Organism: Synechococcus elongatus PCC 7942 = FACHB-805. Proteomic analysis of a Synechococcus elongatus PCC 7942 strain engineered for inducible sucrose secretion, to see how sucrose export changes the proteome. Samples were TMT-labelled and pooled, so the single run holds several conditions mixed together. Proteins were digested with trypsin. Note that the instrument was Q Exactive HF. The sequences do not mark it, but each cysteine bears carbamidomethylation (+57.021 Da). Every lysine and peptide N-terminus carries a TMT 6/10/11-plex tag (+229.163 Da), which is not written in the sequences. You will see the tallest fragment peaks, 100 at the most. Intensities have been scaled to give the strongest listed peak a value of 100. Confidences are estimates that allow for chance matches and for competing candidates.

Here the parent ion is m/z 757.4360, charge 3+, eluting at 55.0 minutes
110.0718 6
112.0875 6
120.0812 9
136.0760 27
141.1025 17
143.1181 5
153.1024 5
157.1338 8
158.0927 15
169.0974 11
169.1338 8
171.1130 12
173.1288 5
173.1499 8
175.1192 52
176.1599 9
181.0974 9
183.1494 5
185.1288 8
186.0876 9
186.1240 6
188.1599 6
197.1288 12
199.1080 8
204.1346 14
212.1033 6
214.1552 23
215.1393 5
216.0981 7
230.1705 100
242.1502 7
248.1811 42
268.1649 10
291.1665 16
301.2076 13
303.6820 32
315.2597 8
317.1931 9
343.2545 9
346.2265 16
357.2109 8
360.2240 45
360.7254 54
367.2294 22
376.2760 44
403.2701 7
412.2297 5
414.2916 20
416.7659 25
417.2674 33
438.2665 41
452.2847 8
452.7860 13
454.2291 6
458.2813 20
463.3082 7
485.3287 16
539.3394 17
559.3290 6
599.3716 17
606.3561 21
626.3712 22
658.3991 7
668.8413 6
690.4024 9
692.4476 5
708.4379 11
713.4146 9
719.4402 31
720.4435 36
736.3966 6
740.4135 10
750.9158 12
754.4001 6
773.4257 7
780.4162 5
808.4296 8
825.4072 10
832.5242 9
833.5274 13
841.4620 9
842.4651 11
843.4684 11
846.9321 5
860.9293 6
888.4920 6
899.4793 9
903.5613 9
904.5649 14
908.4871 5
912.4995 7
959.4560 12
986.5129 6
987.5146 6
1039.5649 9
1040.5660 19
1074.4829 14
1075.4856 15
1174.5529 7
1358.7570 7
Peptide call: HAPALLALTNPTTNSYK
How sure: very high
Close rivals: -
Modifications: only the fixed ones
Molecular formula: C97[13C]8H170N24[15N]2O29
Calculated mass: 2269.2836 Da
Explained intensity: 35%
Bonds covered: 13 of 16
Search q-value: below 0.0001
Measured neutral mass: 2269.286 Da
Stretches of unproven order: L8-N10, P11-T12
Peak identities: 376.2760 is y1, 539.3394 is y2, 626.3712 is y3, 740.4135 is y4, 841.4620 is y5, 1039.5649 is y7, 367.2294 is b1, 438.2665 is b2, 268.1649 is b3++, 606.3561 is b4, 303.6820 is b4++, 719.4402 is b5, 360.2240 is b5++, 832.5242 is b6, 416.7659 is b6++, 903.5613 is b7, 452.2847 is b7++, 412.2297 is y5-H2O++, 110.0718 is imm H, 136.0760 is imm Y, 230.1705 is whole tag